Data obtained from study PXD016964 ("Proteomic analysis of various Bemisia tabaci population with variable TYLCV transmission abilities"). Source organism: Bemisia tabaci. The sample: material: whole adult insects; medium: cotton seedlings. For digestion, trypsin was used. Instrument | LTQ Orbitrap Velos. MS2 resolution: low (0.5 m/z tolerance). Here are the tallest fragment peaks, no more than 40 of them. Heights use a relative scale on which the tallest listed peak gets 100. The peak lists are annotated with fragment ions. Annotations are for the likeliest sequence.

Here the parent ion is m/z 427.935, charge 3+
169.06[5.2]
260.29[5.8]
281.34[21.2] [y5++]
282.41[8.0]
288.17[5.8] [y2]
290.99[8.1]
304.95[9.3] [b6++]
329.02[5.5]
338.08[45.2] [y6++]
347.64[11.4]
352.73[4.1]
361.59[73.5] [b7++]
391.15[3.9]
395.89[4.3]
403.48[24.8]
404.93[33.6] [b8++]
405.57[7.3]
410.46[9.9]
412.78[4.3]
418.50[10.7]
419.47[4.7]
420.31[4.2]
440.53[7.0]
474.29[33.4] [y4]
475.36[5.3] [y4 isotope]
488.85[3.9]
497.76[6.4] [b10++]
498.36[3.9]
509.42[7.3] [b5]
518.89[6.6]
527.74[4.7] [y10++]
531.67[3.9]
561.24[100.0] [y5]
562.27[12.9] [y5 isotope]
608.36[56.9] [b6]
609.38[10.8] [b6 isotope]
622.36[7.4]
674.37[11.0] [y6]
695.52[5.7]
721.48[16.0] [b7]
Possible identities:
#1 VKLPAVISADLR: firm
PTMs: none; Matched intensity: 74%; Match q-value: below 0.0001; Species: Bemisia tabaci; Measured neutral mass: 1280.783 Da